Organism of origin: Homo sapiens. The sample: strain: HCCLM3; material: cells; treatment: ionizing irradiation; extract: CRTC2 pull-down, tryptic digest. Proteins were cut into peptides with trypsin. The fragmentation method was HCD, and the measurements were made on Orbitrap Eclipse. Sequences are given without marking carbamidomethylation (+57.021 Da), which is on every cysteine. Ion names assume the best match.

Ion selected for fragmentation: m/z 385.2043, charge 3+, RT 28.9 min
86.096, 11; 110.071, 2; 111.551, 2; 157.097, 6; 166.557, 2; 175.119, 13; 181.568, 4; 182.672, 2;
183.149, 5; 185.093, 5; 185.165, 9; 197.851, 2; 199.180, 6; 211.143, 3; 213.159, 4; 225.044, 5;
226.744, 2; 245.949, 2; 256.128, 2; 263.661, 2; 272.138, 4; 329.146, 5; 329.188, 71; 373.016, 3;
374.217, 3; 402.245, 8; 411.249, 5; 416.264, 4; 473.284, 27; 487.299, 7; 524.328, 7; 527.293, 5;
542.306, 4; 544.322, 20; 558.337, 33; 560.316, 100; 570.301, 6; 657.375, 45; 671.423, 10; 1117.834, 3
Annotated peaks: 560.316 = y5, 329.188 = y6^2, 657.375 = y6, 175.119 = y1, 86.096 = L/I immonium, 402.245 = y3, 157.097 = a2, 185.093 = b2, 542.306 = y5-H2O, 256.128 = PAS internal
Candidate peptides:
* SPPSQPASNLR | likely, 65%
* SPPSQAPSNLR | long shot, 10%
* other | long shot, 25%
The peaks leave doubt about the order of one residue pair.
Measured neutral mass: 1152.591 Da